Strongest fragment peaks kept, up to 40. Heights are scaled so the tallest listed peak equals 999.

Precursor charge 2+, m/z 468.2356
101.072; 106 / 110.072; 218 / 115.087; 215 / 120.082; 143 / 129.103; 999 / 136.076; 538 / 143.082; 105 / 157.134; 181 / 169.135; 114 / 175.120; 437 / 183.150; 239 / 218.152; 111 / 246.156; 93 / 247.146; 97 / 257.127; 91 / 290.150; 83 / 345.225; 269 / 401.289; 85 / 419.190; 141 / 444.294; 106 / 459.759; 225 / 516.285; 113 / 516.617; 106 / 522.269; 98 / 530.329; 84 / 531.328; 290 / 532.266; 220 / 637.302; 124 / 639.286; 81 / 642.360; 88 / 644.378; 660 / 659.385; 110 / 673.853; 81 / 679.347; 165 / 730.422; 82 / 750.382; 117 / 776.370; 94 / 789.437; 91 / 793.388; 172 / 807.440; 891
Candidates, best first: {"AANFIEDR": "high, 99%"}
Mods: none | Formula: C40H62N12O14 | Backbone bonds with an ion: 5 of 7 | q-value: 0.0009 | Protein match: Glutamine--tRNA ligase (glnS, A0A8S0VX68) | Protein positions: 16-23 | Neutral mass: 934.457 Da | Cleavage: one end was not made by the enzyme
Annotation:
101.072; 106 "?" / 110.072; 218 "?" / 115.087; 215 "a2" / 120.082; 143 "imm F" / 129.103; 999 "?" / 136.076; 538 "?" / 143.082; 105 "b2" / 157.134; 181 "?" / 169.135; 114 "?" / 175.120; 437 "y1" / 183.150; 239 "?" / 218.152; 111 "?" / 246.156; 93 "?" / 247.146; 97 "?" / 257.127; 91 "b3" / 290.150; 83 "y2" / 345.225; 269 "?" / 401.289; 85 "?" / 419.190; 141 "y3" / 444.294; 106 "?" / 459.759; 225 "?" / 516.285; 113 "?" / 516.617; 106 "?" / 522.269; 98 "?" / 530.329; 84 "?" / 531.328; 290 "?" / 532.266; 220 "?" / 637.302; 124 "?" / 639.286; 81 "?" / 642.360; 88 "?" / 644.378; 660 "?" / 659.385; 110 "?" / 673.853; 81 "?" / 679.347; 165 "y5" / 730.422; 82 "?" / 750.382; 117 "?" / 776.370; 94 "y6-17" / 789.437; 91 "?" / 793.388; 172 "y6" / 807.440; 891 "?"

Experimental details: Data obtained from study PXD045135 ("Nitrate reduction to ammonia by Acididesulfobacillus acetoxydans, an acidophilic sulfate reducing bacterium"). The analysed material came from Acididesulfobacillus acetoxydans. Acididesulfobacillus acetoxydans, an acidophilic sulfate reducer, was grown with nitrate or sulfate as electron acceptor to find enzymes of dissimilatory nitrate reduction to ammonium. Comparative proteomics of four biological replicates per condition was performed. Sample conditions: strain: DSM 29876; material: cells; medium: anoxic basal medium with glycerol and yeast extract; time: mid-exponential phase; treatment: sulfate as electron acceptor (20 mM sulfate). Peptides were produced with trypsin as the protease. The spectra come from Orbitrap Exploris 480, and fragmentation was by HCD.